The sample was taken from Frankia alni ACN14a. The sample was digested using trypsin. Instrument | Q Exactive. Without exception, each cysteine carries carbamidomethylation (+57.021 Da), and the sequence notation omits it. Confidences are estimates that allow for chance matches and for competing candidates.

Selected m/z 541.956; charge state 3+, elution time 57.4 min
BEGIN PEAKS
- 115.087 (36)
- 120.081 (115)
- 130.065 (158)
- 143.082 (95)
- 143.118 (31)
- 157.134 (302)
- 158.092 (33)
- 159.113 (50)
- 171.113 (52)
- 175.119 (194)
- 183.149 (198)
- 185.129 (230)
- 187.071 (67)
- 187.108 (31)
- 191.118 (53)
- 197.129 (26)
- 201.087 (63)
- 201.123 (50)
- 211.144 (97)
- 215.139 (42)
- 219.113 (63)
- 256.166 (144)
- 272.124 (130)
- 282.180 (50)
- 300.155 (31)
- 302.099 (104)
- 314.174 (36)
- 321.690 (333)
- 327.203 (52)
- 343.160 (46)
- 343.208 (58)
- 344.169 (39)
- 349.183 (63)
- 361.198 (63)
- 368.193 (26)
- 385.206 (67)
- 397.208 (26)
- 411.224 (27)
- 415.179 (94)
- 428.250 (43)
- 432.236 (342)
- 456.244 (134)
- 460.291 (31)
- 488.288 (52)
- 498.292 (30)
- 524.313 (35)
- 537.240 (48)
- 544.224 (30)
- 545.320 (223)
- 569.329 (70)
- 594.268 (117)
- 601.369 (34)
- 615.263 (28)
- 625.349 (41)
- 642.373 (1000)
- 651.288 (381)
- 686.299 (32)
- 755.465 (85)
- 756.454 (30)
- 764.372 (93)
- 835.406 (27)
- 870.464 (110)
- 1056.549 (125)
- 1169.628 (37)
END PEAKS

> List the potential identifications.
FALGVLSTALGGGMSSR
Probability: 0.99
Other possibilities: none close

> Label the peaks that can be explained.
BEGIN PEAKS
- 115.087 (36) ?
- 120.081 (115) imm(F)
- 130.065 (158) ?
- 143.082 (95) ?
- 143.118 (31) ?
- 157.134 (302) ?
- 158.092 (33) y1-NH3
- 159.113 (50) ?
- 171.113 (52) ?
- 175.119 (194) y1
- 183.149 (198) ?
- 185.129 (230) ?
- 187.071 (67) ?
- 187.108 (31) ?
- 191.118 (53) a2
- 197.129 (26) ?
- 201.087 (63) ?
- 201.123 (50) ?
- 211.144 (97) ?
- 215.139 (42) ?
- 219.113 (63) b2
- 256.166 (144) ?
- 272.124 (130) ?
- 282.180 (50) ?
- 300.155 (31) ?
- 302.099 (104) ?
- 314.174 (36) ?
- 321.690 (333) ?
- 327.203 (52) ?
- 343.160 (46) ?
- 343.208 (58) ?
- 344.169 (39) ?
- 349.183 (63) y3
- 361.198 (63) ?
- 368.193 (26) ?
- 385.206 (67) ?
- 397.208 (26) ?
- 411.224 (27) ?
- 415.179 (94) ?
- 428.250 (43) ?
- 432.236 (342) ?
- 456.244 (134) ?
- 460.291 (31) a5
- 488.288 (52) b5
- 498.292 (30) ?
- 524.313 (35) ?
- 537.240 (48) y5
- 544.224 (30) ?
- 545.320 (223) ?
- 569.329 (70) ?
- 594.268 (117) y6
- 601.369 (34) b6
- 615.263 (28) ?
- 625.349 (41) ?
- 642.373 (1000) ?
- 651.288 (381) y7
- 686.299 (32) ?
- 755.465 (85) ?
- 756.454 (30) ?
- 764.372 (93) y8
- 835.406 (27) y9
- 870.464 (110) ?
- 1056.549 (125) ?
- 1169.628 (37) ?
END PEAKS

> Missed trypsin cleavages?
Zero.

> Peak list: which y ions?
y1, y3, y5, y6, y7, y8 and y9.

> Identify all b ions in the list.
b2, b5 and b6.

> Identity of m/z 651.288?
m/z 651.288 is labelled y7, which refers to the last 7 residues (GGGMSSR), charge 1+.